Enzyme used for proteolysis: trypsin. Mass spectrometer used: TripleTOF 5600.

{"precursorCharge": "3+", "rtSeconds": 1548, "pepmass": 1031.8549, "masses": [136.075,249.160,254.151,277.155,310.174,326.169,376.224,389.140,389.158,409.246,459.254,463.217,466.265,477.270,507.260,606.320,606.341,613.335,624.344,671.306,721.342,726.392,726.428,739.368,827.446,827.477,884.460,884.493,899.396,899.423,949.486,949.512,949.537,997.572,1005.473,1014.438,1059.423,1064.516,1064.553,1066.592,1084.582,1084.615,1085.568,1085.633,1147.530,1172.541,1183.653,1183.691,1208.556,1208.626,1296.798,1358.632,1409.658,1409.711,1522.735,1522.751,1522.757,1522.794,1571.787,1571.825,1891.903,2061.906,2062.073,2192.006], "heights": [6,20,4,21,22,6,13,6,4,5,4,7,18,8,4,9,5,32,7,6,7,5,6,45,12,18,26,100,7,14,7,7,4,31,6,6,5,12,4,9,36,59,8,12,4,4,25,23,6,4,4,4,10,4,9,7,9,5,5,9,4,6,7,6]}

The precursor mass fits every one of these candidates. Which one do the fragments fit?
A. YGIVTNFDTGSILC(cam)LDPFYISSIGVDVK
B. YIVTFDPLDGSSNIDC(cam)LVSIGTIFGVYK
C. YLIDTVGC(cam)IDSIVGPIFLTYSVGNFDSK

Option B: YIVTFDPLDGSSNIDC(cam)LVSIGTIFGVYK. A count of matched b and y ions gives 0 for A, 20 for B and 2 for C.

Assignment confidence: 99%
Assignments: 310.174 y2, 409.246 y3, 466.265 y4, 613.335 y5, 726.428 y6, 827.477 y7, 884.493 y8, 997.572 y9, 1084.615 y10, 1183.691 y11, 1571.825 y14, 277.155 b2, 376.224 b3, 477.270 b4, 624.344 b5, 739.368 b6, 949.512 b8, 1064.516 b9, 1409.658 b13, 1522.735 b14, 1066.592 y10-H2O, 459.254 b4-H2O, 606.320 b5-H2O, 721.342 b6-H2O, 249.160 a2, 326.169 int(DPL), 463.217 int(VTFD), 136.075 imm(Y)